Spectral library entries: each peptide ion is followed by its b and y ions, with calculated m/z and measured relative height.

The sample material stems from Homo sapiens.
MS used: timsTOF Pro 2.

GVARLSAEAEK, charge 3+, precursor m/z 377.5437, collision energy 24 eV
peak 228.134 I=4036 b3+
peak 347.193 I=614 y3+
peak 384.235 I=3508 b4+
peak 428.238 I=6577 b9++
peak 452.248 I=3816 y8++
peak 476.235 I=4299 y4+
peak 487.767 I=10000 y9++
peak 492.759 I=5220 b10++
peak 497.319 I=3245 b5+
peak 537.301 I=3289 y10++
peak 547.272 I=4736 y5+
peak 584.352 I=3157 b6+
peak 634.304 I=5044 y6+
peak 655.389 I=3115 b7+
peak 747.388 I=4473 y7+
peak 784.431 I=4124 b8+

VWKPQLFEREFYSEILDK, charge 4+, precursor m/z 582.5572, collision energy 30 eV
peak 262.140 I=4863 y2+
peak 286.155 I=6025 b2+
peak 375.224 I=5889 y3+
peak 376.726 I=8975 b6++
peak 488.308 I=1986 y4+
peak 592.832 I=616 b9++
peak 639.361 I=6851 b5+
peak 650.333 I=6782 y10++
peak 704.383 I=8491 y6+
peak 714.854 I=5205 y11++
peak 730.888 I=4385 b11++
peak 752.445 I=6094 b6+
peak 788.388 I=7124 y12++
peak 812.420 I=6577 b12++
peak 844.930 I=9521 y13++
peak 855.936 I=4246 b13++
peak 908.959 I=7192 y14++
peak 920.457 I=6025 b14++
peak 957.486 I=10000 y15++
peak 1014.514 I=4041 y8+
peak 1021.533 I=3699 y16++
peak 1028.556 I=3699 b8+

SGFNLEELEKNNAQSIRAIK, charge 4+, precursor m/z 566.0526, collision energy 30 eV
peak 292.129 I=5317 b3+
peak 331.234 I=585 y3+
peak 406.172 I=1489 b4+
peak 408.259 I=6704 y7++
peak 487.335 I=4043 y4+
peak 500.799 I=5425 y9++
peak 519.256 I=6704 b5+
peak 557.820 I=5317 y10++
peak 600.419 I=5000 y5+
peak 621.867 I=4043 y11++
peak 686.389 I=7817 y12++
peak 687.451 I=5264 y6+
peak 688.328 I=6382 b12++
peak 723.847 I=2607 b13++
peak 742.931 I=8511 y13++
peak 777.341 I=3777 b7+
peak 807.452 I=6172 y14++
peak 815.510 I=3086 y7+
peak 871.973 I=10000 y15++
peak 886.547 I=6064 y8+
peak 928.515 I=7129 y16++
peak 985.537 I=3936 y17++
peak 1019.468 I=3669 b9+
peak 1114.633 I=2766 y10+